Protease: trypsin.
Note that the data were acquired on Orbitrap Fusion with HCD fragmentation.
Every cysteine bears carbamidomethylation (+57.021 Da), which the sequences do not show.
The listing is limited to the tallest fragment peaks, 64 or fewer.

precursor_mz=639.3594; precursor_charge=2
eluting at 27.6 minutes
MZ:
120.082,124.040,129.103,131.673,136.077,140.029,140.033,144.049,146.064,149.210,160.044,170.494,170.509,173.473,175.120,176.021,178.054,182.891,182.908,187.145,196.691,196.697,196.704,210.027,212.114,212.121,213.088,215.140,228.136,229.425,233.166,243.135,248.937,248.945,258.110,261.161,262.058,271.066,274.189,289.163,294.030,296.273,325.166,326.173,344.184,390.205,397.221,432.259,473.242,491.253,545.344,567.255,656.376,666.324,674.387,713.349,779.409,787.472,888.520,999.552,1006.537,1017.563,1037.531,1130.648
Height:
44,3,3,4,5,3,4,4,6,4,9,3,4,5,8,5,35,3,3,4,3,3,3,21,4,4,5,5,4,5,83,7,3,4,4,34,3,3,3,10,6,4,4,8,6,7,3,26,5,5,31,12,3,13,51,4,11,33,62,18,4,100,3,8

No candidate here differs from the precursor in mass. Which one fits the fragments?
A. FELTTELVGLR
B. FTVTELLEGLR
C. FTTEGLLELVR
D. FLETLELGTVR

The peptide is FLETLELGTVR (D). Matches among the b and y ions: 6 for A, 2 for B, 3 for C and 12 for D.

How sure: 99%
Assignments:
y9: 1017.563
a2: 233.166
y8: 888.520
y6: 674.387
imm F: 120.082
b2: 261.161
y7: 787.472
y5: 545.344
y4: 432.259
y9-H2O: 999.552
y1: 175.120
y10: 1130.648
int. LET-H2O: 326.173
int. LE: 243.135
b3: 390.205
int. LET: 344.184
b4: 491.253
int. TL: 215.140
b4-H2O: 473.242
int. TL-CO: 187.145
y6-H2O: 656.376
y2: 274.189